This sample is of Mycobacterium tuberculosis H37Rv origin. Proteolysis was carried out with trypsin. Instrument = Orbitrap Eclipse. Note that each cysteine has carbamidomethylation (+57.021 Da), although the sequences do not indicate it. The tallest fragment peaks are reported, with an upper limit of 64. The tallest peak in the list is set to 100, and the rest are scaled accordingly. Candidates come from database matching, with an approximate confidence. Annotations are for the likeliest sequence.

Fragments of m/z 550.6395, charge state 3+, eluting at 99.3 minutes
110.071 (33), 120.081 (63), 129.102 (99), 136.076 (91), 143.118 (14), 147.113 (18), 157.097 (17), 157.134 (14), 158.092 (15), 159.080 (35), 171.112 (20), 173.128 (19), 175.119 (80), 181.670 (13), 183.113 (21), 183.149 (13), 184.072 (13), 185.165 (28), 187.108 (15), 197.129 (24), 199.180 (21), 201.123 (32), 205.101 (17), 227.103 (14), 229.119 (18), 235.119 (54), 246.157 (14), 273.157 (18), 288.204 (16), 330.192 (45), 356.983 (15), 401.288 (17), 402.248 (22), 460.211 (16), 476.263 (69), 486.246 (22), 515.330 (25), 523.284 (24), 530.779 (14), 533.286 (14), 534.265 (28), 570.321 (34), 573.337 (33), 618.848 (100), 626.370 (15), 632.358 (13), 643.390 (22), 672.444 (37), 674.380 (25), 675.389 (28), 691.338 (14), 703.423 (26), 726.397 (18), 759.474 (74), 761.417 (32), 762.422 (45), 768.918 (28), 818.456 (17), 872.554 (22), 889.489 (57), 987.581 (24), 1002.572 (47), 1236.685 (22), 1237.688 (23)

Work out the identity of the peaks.
175.119	y1
476.263	y4
703.423	y6
818.456	y7
889.489	y8
1002.572	y9
570.321	y10(2+)
1236.685	y11
618.848	y11(2+)
768.918	y15(2+)
171.112	b2
158.092	y1-17
143.118	a2
534.265	internal-PHLAD
110.071	Imm-H
120.081	Imm-F
1237.688	y11+i

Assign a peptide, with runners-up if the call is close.
  IGSGVPHLADVKPFGR - strong

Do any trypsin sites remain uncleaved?
No.

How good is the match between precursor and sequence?
The deviation from the calculated m/z of 550.6423 is -5.0 ppm.

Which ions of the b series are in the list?
b2.